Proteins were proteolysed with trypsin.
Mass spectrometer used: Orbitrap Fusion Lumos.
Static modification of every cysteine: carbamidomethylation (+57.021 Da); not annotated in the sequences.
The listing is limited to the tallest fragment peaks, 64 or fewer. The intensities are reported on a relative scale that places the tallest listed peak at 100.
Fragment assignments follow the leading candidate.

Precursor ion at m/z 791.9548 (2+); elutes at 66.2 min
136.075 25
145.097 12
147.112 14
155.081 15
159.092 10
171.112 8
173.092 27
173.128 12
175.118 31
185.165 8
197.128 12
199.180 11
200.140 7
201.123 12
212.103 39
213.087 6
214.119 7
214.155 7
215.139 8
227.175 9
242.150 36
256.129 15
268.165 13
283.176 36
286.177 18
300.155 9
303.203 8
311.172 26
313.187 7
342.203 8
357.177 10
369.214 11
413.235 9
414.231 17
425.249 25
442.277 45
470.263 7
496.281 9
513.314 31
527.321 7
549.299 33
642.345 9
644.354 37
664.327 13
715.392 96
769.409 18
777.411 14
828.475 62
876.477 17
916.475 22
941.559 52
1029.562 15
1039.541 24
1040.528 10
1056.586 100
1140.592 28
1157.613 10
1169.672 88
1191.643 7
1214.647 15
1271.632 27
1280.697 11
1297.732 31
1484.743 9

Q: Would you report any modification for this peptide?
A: No modifications to list.

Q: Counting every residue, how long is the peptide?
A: Number of residues: 15.

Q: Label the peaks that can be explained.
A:
175.118	y1 +R
442.277	y4 +PGL
513.314	y5 +A
644.354	y6 +M
715.392	y7 +A
828.475	y8 +L
941.559	y9 +L
1056.586	y10 +D
1169.672	y11 +L
1297.732	y12 +Q
173.092	b2 +TA
286.177	b3 +L
414.231	b4 +Q
527.321	b5 +L
642.345	b6 +D
425.249	y4-NH3
1280.697	y12-NH3
155.081	b2-H2O
268.165	b3-H2O
145.097	a2
171.112	internal GL
199.180	internal LL-CO
214.155	internal LQ-CO
227.175	internal LL
242.150	internal LQ
313.187	internal ALQ
342.203	internal LDL
357.177	internal QLD
470.263	internal LQLD

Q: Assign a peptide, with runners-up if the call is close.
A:
- TALQLDLLAMAPGLR (confidence 99%)

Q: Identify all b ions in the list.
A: b2, b3, b4, b5 and b6.